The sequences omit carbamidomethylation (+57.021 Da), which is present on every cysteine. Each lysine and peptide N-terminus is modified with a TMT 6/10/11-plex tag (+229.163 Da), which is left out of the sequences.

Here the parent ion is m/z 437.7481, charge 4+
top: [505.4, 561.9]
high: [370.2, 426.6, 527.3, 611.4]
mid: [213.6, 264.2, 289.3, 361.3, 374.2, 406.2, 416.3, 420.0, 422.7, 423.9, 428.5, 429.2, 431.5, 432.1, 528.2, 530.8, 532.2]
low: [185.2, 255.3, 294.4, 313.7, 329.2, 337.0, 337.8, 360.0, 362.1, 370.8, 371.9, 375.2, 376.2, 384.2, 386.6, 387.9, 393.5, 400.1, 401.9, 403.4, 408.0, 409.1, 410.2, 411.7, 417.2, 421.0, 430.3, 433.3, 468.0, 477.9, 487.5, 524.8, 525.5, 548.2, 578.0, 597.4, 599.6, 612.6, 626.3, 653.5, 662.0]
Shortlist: {"KCFDLVTHNR": 0.99}
Mods: only the fixed ones | Chemical formula: C71[13C]8H128N20[15N]2O20S | Precursor mass error: +1.6 ppm | Bond coverage: 5 of 9 | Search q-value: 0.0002 | Protein: Arf-GAP with SH3 domain, ANK repeat and PH domain-containing protein 3 (ASAP3, Q8TDY4) | Location: 361-370 | Residues whose order the peaks leave open: K1-D4, N9-R10
Identified fragments: 264.2 = y4++, 289.3 = y2, 361.3 = y6-H2O++, 370.2 = y6++, 426.6 = y3, 505.4 = b4++, 527.3 = y4, 528.2 = y4 isotope, 561.9 = b5++, 611.4 = b6++, 662.0 = b7++

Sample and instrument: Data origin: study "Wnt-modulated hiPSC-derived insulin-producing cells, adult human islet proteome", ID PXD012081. The sample derives from Homo sapiens. Conditions of this sample: run type: fraction series; material: hiPSC-derived pancreatic endocrine cells and adult pancreatic islets (mixed in TMT pool); extract: basic pH reversed-phase peptide fraction. Protease used: trypsin. Instrument and fragmentation method: Orbitrap Fusion, CID. Fragments were measured at unit resolution, so match them within 0.5 m/z.